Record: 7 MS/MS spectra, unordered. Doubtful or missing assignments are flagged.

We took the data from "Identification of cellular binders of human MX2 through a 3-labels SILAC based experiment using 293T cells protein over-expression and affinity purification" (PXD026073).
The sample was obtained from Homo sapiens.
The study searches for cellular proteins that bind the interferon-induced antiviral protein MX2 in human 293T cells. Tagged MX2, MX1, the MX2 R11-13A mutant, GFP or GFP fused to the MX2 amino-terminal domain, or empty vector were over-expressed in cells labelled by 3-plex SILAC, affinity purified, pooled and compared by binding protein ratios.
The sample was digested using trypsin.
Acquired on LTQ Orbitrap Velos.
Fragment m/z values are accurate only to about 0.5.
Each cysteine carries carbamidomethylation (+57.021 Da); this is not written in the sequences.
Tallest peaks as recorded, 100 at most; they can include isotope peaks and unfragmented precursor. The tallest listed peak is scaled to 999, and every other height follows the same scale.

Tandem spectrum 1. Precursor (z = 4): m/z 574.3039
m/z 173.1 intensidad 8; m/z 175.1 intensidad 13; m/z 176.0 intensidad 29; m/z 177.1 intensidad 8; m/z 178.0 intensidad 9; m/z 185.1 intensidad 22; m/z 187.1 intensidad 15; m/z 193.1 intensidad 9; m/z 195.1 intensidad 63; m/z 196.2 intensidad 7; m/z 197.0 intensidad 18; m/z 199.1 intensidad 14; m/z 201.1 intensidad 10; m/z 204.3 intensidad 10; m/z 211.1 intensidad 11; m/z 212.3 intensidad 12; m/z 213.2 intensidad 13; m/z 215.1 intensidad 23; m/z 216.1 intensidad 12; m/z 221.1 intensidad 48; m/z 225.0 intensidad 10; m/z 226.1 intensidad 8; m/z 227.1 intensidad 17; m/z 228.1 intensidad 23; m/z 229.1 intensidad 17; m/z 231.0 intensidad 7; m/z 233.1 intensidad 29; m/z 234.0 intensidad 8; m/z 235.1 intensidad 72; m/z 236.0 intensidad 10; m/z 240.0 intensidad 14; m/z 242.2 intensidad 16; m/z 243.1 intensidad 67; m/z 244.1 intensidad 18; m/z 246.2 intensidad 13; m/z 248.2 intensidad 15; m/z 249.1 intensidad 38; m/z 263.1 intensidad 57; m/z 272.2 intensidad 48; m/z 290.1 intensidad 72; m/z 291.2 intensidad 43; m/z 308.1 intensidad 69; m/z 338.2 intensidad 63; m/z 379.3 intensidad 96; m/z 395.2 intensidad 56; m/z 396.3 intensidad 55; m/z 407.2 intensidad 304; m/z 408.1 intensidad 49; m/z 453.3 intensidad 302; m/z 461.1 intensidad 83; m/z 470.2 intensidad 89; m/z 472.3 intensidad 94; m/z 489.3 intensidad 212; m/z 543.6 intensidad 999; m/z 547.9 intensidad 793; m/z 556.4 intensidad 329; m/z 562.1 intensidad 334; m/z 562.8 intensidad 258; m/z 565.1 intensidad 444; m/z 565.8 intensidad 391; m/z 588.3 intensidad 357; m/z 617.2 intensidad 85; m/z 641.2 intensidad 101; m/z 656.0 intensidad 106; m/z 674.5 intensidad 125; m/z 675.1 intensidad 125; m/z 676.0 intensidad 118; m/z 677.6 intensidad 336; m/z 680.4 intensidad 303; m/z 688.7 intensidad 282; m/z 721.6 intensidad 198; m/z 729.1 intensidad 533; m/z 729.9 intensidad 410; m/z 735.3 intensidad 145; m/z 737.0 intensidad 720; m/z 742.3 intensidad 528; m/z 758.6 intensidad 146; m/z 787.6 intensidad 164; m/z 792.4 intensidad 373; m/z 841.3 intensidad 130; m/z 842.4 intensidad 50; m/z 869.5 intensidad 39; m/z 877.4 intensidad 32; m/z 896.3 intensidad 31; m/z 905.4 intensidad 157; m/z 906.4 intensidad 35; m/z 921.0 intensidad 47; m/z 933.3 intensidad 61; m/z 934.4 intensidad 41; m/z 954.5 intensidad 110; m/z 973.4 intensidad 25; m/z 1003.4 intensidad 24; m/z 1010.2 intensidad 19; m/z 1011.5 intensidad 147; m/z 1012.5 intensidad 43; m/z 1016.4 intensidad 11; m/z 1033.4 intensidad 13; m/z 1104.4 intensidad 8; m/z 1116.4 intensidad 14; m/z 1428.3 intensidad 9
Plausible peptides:
1. QKEVQMNFLNQLTSVFNPR picked at isotope +1 (0.35)
2. other (0.65)
Assignments:
272.2,y_2
588.3,y_10(2+)
905.4,y_15(2+)
243.1,b_4(2+)
617.2,b_10(2+)
1011.5,b_17(2+)
841.3,b_7-NH3 or y_14(2+)
954.5,y_16(2+) or b_16(2+)

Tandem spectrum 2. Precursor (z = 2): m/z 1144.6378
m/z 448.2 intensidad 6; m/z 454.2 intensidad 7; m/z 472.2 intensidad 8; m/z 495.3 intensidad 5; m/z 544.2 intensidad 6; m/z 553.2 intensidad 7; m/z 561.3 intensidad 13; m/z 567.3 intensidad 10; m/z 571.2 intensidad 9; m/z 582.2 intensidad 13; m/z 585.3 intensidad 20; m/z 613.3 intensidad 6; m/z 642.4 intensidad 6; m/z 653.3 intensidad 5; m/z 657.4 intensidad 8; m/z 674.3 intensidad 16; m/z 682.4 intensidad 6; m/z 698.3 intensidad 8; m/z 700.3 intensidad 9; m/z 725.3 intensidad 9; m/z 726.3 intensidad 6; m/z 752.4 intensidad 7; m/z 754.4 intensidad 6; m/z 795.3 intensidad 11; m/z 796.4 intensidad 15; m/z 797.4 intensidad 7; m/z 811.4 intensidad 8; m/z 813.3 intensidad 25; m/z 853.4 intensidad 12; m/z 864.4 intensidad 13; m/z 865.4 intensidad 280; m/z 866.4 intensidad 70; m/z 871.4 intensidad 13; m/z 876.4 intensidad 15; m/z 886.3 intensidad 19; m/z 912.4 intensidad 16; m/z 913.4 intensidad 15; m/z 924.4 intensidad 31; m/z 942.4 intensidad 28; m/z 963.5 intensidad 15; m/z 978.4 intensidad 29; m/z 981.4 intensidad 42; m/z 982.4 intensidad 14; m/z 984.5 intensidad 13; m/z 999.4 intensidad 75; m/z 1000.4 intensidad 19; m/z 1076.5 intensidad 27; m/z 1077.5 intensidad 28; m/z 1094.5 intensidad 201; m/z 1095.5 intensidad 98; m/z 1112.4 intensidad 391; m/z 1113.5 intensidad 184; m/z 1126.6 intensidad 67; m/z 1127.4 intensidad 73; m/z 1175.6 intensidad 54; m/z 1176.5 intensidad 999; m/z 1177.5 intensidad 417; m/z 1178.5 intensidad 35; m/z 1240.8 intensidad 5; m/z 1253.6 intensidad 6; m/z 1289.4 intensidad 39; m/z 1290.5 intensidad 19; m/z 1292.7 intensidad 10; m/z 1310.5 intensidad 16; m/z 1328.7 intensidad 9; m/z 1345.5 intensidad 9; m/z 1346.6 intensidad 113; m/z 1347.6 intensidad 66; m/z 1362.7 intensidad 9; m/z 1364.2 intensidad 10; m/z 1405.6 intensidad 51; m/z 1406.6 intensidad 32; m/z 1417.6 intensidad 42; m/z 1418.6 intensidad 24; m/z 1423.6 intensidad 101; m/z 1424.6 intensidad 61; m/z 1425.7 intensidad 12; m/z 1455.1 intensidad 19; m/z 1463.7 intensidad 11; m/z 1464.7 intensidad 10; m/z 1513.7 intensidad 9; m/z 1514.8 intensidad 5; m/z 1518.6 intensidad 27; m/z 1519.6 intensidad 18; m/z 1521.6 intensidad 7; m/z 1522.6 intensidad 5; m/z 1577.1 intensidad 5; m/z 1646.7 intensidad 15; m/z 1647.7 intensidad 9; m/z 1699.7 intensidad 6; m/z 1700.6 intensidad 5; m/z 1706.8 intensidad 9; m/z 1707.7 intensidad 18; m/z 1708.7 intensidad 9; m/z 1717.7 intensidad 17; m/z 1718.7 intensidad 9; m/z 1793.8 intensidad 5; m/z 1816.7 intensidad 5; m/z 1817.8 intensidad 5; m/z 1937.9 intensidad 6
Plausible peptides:
1. IASSIVAQTAGIPTLPWSGSGLR[Label:13C(6)] (0.90)
Backbone bonds with an ion: 7 of 22
Assignments:
865.4,y_8
978.4,y_9
1176.5,y_11
1289.4,y_12
1346.6,y_13
1417.6,y_14
1518.6,y_15
942.4,b_10
999.4,b_11
1112.4,b_12
1423.6,b_15
924.4,b_10-H2O
981.4,b_11-H2O
1094.5,b_12-H2O
1405.6,b_15-H2O
866.4,y_8 isotope
1000.4,b_11 isotope
1113.5,b_12 isotope
1177.5,y_11 isotope
1290.5,y_12 isotope
1347.6,y_13 isotope
1418.6,y_14 isotope
1424.6,b_15 isotope
1519.6,y_15 isotope

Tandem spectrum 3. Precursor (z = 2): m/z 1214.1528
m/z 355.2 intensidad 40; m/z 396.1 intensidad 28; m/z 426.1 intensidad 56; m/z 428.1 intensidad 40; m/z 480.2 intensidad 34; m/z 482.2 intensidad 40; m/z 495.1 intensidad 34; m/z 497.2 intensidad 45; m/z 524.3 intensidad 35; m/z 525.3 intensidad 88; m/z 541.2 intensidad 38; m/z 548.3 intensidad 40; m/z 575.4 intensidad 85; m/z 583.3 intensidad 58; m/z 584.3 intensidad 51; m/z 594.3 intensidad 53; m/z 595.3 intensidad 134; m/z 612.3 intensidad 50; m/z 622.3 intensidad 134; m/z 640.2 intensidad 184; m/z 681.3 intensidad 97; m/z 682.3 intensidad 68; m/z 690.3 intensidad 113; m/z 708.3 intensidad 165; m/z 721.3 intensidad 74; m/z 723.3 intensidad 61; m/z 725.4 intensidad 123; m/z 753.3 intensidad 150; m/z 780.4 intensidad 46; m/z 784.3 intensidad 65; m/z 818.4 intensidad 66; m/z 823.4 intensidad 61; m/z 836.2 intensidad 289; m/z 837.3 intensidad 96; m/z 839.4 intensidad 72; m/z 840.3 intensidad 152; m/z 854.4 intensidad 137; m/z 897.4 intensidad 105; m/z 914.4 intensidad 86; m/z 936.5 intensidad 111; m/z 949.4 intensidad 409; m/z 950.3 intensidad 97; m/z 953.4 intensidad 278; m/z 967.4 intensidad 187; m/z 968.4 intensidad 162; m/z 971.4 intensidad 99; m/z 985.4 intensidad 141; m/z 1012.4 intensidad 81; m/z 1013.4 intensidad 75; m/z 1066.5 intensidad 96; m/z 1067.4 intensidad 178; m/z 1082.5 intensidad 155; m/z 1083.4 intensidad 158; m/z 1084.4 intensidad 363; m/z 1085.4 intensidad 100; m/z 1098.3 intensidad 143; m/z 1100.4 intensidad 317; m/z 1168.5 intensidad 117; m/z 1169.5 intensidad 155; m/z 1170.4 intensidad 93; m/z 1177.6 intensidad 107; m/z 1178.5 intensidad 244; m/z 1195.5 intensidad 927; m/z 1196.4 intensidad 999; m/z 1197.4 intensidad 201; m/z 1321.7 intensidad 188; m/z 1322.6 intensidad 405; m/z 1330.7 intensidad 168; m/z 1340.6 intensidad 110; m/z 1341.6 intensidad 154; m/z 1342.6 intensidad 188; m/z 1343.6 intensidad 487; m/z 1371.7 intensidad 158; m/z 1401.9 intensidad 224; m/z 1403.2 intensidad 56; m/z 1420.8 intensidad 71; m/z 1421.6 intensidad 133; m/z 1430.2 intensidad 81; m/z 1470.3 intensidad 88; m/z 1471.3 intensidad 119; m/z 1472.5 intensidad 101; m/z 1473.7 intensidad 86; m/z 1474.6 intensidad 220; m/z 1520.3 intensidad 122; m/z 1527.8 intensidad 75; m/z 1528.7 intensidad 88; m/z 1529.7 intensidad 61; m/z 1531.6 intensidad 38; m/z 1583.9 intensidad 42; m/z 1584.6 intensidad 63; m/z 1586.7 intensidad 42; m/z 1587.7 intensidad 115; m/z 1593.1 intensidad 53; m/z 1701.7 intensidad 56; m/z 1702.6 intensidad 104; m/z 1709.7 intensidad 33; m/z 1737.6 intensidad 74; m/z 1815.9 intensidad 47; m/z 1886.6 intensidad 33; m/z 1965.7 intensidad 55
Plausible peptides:
1. NLEALALDLMEPEQAVDLTLPK[Label:2H(4)] (0.98)
Backbone bonds with an ion: 11 of 21
Assignments:
575.4,y_5
690.3,y_6
1343.6,y_12
1474.6,y_13
1587.7,y_14
1702.6,y_15
1815.9,y_16
1100.4,y_20(2+)
428.1,b_4
541.2,b_5
612.3,b_6
725.4,b_7
840.3,b_8
953.4,b_9
1084.4,b_10
1737.6,b_16
1965.7,b_18
971.4,y_9-NH3
524.3,b_5-NH3
594.3,b_6-H2O
595.3,b_6-NH3
708.3,b_7-NH3
823.4,b_8-NH3
936.5,b_9-NH3
1066.5,b_10-H2O
1067.4,b_10-NH3
1195.5,b_11-H2O
1196.4,b_11-NH3
1421.6,b_13-H2O
1709.7,a_16
1085.4,b_10 isotope
1197.4,b_11-NH3 isotope

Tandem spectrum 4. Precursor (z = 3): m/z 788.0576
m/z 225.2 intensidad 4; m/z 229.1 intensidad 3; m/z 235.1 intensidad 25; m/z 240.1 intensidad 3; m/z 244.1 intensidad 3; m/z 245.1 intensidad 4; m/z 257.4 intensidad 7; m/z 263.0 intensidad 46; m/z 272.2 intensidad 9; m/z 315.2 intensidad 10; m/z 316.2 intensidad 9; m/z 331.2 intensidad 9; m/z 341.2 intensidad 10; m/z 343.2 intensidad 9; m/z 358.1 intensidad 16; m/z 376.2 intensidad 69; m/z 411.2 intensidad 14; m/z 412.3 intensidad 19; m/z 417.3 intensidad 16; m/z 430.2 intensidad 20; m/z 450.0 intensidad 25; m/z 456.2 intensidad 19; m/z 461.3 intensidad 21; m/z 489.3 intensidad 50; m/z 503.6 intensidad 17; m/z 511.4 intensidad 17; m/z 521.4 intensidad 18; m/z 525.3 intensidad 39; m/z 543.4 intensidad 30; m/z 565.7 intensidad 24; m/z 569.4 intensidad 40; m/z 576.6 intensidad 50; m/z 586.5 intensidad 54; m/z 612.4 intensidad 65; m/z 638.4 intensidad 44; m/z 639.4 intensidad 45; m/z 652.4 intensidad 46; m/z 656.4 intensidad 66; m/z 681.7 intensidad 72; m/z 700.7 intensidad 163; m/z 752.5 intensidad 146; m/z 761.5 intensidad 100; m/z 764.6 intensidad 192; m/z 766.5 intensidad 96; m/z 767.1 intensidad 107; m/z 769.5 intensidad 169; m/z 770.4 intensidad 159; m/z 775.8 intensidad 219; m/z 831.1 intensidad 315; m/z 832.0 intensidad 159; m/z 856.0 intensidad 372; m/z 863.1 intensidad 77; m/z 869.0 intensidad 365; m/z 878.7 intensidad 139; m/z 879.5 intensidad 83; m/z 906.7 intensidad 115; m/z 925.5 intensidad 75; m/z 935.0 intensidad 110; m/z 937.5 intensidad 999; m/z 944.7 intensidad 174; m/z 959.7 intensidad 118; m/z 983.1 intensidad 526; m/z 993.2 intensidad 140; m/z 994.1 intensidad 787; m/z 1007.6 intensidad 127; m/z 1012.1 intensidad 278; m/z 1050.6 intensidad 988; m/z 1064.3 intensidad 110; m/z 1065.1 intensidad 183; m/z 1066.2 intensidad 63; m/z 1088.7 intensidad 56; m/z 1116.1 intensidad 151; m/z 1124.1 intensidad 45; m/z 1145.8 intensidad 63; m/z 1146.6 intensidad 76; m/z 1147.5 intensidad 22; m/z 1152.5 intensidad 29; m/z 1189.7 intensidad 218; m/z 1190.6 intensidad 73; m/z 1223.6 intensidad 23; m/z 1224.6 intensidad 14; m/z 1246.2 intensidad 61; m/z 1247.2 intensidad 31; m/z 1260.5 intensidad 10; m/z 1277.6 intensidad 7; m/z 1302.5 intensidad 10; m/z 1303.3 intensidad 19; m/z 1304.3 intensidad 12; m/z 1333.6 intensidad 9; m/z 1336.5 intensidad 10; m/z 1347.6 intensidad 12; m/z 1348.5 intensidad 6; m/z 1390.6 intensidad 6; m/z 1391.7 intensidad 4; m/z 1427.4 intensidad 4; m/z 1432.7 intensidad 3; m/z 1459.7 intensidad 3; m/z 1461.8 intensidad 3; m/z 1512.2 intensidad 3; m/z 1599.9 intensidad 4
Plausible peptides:
1. MMILYCTLLASAQSEAEK[Label:13C(6)15N(2)]ER[Label:13C(6)15N(4)] (0.99)
Backbone bonds with an ion: 8 of 19
Assignments:
1152.5,y_10
1223.6,y_11
612.4,y_11(2+)
775.8,y_14(2+)
856.0,y_15(2+)
937.5,y_16(2+)
994.1,y_17(2+)
1050.6,y_18(2+)
700.7,y_18(3+)
1116.1,y_19(2+)
263.0,b_2
376.2,b_3
489.3,b_4
652.4,b_5
761.5,y_6-H2O
767.1,y_14-H2O(2+)
235.1,a_2
461.3,a_4
1224.6,y_11 isotope

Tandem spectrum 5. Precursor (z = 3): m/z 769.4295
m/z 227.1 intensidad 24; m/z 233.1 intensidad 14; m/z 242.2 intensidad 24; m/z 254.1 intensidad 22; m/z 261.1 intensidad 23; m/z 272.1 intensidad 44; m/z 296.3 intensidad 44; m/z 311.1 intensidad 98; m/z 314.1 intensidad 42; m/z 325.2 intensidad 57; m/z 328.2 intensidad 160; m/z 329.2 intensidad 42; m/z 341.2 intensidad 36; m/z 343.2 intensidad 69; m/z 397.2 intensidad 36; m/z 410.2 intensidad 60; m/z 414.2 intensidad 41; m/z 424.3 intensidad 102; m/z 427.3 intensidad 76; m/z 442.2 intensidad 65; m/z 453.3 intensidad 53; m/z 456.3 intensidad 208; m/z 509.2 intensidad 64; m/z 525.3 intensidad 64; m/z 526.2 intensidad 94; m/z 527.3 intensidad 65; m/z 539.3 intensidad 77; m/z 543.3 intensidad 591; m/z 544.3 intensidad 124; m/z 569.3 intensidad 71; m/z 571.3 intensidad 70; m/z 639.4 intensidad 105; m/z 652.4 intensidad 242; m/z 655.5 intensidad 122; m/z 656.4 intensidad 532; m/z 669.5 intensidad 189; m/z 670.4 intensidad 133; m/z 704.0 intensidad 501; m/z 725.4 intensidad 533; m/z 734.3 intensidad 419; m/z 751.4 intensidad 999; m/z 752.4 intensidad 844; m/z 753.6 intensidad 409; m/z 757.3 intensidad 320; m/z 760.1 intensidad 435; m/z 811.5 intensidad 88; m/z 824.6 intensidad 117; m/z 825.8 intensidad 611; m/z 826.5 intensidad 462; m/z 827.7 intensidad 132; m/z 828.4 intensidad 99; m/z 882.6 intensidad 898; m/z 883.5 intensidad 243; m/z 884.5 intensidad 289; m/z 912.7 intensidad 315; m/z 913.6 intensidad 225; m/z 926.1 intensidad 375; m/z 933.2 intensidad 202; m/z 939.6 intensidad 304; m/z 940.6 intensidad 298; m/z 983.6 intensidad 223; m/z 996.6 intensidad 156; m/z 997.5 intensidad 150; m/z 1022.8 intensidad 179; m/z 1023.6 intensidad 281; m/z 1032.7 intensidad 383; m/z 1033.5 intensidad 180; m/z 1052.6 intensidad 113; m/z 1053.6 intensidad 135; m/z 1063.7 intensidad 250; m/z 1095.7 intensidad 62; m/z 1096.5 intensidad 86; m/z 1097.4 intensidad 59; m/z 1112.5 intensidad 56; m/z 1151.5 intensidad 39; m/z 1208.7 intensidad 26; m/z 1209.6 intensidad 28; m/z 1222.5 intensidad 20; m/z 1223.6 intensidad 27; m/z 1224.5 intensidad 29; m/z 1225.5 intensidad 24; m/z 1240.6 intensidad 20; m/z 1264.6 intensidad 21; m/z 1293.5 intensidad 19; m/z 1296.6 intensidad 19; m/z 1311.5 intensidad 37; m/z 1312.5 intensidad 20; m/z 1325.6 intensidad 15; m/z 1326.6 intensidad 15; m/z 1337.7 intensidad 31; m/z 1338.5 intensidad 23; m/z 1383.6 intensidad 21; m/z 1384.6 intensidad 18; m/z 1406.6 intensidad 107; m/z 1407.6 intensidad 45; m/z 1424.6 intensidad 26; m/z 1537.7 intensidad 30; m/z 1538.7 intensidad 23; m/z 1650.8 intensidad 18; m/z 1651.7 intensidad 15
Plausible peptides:
1. LVVGGLLSPEEDQSLLLSQFR[Label:13C(6)] (0.99)
Backbone bonds with an ion: 11 of 20
Assignments:
328.2,y_2
456.3,y_3
543.3,y_4
272.1,y_4(2+)
656.4,y_5
828.4,y_14(2+)
884.5,y_15(2+)
539.3,b_6
652.4,b_7
1209.6,b_12
1337.7,b_13
669.5,b_13(2+)
1424.6,b_14
1537.7,b_15
1650.8,b_16
825.8,b_16(2+)
926.1,b_18(2+)
1063.7,b_20(2+)
311.1,y_2-NH3
525.3,y_4-H2O
526.2,y_4-NH3
639.4,y_5-NH3
704.0,b_14-H2O(2+)
882.6,y_7 or b_17(2+)
544.3,y_4 isotope
1338.5,b_13 isotope
1538.7,b_15 isotope
1651.7,b_16 isotope

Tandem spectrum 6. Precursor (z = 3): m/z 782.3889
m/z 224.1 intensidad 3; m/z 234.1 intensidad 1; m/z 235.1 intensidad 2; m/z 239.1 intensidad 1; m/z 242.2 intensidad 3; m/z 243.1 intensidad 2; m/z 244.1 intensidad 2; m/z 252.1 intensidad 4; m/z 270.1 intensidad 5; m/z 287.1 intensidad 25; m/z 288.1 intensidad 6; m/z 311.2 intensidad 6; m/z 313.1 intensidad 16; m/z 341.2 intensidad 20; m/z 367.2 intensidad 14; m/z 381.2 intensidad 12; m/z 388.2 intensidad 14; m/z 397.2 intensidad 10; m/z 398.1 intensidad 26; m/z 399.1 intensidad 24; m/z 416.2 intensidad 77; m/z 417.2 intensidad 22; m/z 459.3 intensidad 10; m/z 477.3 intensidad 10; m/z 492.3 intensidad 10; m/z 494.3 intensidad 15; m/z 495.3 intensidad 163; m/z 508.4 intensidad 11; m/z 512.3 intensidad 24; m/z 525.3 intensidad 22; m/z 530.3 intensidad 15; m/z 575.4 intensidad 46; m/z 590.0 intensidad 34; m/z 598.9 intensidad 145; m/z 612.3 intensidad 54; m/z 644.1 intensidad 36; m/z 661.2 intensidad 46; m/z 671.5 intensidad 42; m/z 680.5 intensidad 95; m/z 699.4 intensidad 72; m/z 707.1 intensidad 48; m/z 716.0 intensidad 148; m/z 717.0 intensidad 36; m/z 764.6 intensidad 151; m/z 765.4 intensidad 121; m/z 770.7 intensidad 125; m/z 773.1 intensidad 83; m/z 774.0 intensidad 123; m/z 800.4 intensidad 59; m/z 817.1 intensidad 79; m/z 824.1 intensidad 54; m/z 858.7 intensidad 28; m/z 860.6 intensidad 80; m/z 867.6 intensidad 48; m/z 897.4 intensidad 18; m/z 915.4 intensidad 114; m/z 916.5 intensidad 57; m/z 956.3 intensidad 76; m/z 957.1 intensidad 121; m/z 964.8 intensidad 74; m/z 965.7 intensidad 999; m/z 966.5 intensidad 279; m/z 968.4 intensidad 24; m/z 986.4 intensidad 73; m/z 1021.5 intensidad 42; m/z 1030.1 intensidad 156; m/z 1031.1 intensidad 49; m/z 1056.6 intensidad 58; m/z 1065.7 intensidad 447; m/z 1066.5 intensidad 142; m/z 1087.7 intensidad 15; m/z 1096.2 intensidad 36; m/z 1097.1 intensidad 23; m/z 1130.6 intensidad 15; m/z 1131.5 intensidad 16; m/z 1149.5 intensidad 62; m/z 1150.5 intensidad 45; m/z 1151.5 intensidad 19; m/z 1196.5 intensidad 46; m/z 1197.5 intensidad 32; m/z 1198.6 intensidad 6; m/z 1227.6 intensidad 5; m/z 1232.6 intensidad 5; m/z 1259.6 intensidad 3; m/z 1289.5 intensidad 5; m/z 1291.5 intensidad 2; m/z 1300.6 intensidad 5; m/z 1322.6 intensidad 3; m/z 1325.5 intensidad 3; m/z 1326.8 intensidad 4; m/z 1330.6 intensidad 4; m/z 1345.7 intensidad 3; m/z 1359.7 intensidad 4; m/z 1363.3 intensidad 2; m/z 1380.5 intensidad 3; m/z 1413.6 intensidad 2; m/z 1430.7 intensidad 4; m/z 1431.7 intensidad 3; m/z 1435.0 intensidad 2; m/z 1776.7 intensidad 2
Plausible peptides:
1. SQAEPLSGNK[Label:13C(6)15N(2)]EPLADTSSNQQK[Label:13C(6)15N(2)] (0.99)
Backbone bonds with an ion: 13 of 21
Assignments:
525.3,y_4
612.3,y_5
699.4,y_6
800.4,y_7
915.4,y_8
986.4,y_9
1196.5,y_11
598.9,y_11(2+)
817.1,y_15(2+)
860.6,y_16(2+)
965.7,y_18(2+)
644.1,y_18(3+)
1030.1,y_19(2+)
1065.7,y_20(2+)
287.1,b_3
416.2,b_4
1149.5,b_11
575.4,b_11(2+)
1359.7,b_13
680.5,b_13(2+)
1430.7,b_14
716.0,b_14(2+)
773.1,b_15(2+)
824.1,b_16(2+)
867.6,b_17(2+)
1096.2,b_21(2+)
590.0,y_11-H2O(2+)
1056.6,y_20-H2O(2+)
398.1,b_4-H2O
495.3,b_5-H2O
671.5,b_13-H2O(2+)
764.6,b_15-H2O(2+)
417.2,b_4 isotope
916.5,y_8 isotope
1150.5,b_11 isotope
1197.5,y_11 isotope
1431.7,b_14 isotope

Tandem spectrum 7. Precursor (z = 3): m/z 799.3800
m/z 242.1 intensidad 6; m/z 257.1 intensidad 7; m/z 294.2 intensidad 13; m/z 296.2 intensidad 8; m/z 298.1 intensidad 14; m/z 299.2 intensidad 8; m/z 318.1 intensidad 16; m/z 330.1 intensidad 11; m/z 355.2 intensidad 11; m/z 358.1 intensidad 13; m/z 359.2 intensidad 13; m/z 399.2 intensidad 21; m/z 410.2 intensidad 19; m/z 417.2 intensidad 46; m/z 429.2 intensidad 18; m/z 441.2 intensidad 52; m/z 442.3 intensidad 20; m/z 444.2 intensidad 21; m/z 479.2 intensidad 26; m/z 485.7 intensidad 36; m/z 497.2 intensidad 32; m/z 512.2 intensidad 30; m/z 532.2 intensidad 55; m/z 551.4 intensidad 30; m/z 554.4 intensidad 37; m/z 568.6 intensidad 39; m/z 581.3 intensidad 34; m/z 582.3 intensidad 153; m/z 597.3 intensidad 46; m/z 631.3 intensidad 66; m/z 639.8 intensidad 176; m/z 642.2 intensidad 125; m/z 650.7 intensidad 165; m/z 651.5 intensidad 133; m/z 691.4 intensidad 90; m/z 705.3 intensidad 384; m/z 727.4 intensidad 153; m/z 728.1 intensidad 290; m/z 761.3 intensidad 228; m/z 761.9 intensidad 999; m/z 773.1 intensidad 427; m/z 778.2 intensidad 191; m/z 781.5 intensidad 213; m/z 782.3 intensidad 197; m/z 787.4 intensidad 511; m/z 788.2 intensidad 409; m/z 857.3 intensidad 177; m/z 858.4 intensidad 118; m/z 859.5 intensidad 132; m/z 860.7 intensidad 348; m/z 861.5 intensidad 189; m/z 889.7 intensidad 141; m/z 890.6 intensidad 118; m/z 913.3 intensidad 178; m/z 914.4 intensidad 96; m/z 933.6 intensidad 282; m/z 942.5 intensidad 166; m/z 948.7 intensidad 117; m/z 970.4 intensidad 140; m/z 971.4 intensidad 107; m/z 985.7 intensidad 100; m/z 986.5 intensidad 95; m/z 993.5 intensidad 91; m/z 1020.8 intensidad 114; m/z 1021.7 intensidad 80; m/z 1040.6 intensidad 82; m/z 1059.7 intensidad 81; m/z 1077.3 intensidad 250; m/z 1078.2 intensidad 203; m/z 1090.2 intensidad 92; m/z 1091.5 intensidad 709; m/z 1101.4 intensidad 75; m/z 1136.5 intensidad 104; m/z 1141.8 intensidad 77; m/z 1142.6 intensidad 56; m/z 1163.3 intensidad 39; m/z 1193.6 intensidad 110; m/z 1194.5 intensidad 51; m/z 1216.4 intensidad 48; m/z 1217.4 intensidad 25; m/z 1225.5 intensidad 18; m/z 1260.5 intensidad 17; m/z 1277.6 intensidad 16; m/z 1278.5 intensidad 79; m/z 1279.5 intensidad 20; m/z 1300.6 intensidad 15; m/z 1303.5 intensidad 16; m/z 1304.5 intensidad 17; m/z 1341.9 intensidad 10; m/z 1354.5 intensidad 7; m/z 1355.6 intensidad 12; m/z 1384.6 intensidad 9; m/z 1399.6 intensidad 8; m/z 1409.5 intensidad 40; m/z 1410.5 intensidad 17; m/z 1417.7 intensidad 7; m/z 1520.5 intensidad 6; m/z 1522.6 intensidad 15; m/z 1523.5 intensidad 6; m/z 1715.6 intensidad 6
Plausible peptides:
1. QSPNSYVVIMNGSCVEVDVHR[Label:13C(6)] (0.90)
Backbone bonds with an ion: 11 of 20
Assignments:
417.2,y_3
532.2,y_4
631.3,y_5
859.5,y_7
582.3,y_10(2+)
1277.6,y_11
705.3,y_12(2+)
761.3,y_13(2+)
860.7,y_15(2+)
985.7,y_17(2+)
1091.5,y_19(2+)
728.1,y_19(3+)
497.2,b_5-NH3
857.3,b_8-H2O
970.4,b_9-H2O
1101.4,b_10-H2O
551.4,b_10-H2O(2+)
858.4,b_8-H2O isotope
971.4,b_9-H2O isotope